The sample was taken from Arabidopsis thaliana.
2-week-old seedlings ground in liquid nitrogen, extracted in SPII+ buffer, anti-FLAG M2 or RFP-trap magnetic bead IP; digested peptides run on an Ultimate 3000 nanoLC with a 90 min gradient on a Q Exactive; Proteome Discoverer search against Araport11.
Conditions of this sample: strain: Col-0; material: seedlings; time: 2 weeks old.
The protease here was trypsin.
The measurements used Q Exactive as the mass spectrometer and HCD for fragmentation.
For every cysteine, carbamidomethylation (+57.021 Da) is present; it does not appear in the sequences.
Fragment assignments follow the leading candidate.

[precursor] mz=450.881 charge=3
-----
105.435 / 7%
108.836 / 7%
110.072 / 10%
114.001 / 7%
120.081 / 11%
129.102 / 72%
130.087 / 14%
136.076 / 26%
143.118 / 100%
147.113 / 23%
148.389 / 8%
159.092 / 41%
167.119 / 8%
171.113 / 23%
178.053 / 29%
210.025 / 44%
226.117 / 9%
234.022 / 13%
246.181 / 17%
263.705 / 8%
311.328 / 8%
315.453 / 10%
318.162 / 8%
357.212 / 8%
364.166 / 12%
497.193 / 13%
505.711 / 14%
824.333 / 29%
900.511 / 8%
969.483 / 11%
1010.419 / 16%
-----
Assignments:
147.113: y1
364.166: y3
824.333: y7
1010.419: y8
505.711: y8²⁺
171.113: b2
129.102: y1-H2O
130.087: y1-NH3
497.193: y8-NH3²⁺
143.118: a2
159.092: immonium W
Assignment: AVGIWGCKDCGK
Confidence: 90%
Modifications: only the fixed ones
Chemical formula: C57H91N17O17S2
Intensity explained: 58%
Backbone bonds with an ion: 5 of 11
Source protein: Large ribosomal subunit protein eL43y (RPL37AC, Q8RXU5)
Position in protein: 51-62
Species: Arabidopsis thaliana
Precursor neutral mass: 1349.621 Da